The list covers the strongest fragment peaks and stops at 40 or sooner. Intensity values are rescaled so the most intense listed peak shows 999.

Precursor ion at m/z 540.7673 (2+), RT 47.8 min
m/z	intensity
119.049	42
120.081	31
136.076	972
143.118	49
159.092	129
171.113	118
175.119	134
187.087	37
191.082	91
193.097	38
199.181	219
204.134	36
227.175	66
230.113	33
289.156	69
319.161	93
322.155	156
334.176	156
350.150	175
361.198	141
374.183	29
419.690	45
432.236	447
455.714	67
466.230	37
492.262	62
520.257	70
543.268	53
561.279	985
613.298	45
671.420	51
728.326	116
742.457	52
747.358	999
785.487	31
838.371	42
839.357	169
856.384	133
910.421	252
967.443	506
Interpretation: LGYWEAWR, confident
Modified residues: none
Calculated mass: 1079.5189 Da
Precursor mass error: +1.1 ppm
Intensity explained: 79%
Bonds covered: 7 of 7
From protein: Sperm acrosome membrane-associated protein 3 (SPACA3, Q8IXA5)
Position in protein: 191-198
Species: Homo sapiens
Order not shown by the fragments: none
Peak identities:
| m/z | ion |
|---|---|
| 136.08 | Y immonium |
| 143.12 | a2 |
| 159.09 | W immonium |
| 171.11 | b2 |
| 175.12 | y1 |
| 322.16 | int YW-CO |
| 334.18 | b3 |
| 350.15 | int YW |
| 361.20 | y2 |
| 374.18 | y5(2+) |
| 432.24 | y3 |
| 455.71 | y6(2+) |
| 492.26 | a4 |
| 520.26 | b4 |
| 543.27 | y4-H2O |
| 561.28 | y4 |
| 747.36 | y5 |
| 910.42 | y6 |
| 967.44 | y7 |

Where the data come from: Sample origin: Homo sapiens. MS2 fragmentation method: HCD.